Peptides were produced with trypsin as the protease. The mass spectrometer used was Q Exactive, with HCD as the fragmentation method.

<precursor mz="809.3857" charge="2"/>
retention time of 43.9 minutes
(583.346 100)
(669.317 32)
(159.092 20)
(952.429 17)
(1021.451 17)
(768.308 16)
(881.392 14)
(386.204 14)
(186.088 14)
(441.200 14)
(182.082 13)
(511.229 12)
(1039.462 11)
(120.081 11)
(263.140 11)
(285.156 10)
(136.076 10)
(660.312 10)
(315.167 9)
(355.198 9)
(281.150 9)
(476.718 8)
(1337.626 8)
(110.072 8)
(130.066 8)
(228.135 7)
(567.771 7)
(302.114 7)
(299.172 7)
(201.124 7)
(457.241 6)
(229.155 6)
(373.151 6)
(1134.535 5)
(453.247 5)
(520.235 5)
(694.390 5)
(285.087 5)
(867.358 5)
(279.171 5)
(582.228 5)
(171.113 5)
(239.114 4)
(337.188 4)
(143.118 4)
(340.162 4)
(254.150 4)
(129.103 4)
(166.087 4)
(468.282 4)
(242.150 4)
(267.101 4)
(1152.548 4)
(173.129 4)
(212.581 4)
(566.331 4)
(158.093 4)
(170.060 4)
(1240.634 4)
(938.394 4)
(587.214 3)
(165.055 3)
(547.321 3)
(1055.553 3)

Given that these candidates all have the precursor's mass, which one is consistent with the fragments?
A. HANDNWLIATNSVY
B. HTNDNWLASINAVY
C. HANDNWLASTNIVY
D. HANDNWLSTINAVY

Which one? B, HTNDNWLASINAVY.

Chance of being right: 0.99
Ions assigned:
y1: 182.082
y2: 281.150
b2: 239.114
b5: 582.228
b6: 768.308
b7: 881.392
b7^2+: 441.200
b8: 952.429
b8^2+: 476.718
b9: 1039.462
b9^2+: 520.235
b10: 1152.548
b12: 1337.626
b12^2+: 669.317
y2-18: 263.140
b9-18: 1021.451
b9-18^2+: 511.229
b10-18: 1134.535
b10-18^2+: 567.771
b12-18^2+: 660.312
int(AV-28): 143.118
int(NA-28): 158.093
int(AV): 171.113
int(SI-28): 173.129
int(NA): 186.088
int(SI): 201.124
int(IN): 228.135
int(NAV): 285.156
int(INA): 299.172
int(SIN): 315.167
int(ASIN): 386.204
imm H: 110.072
imm Y: 136.076
imm W: 159.092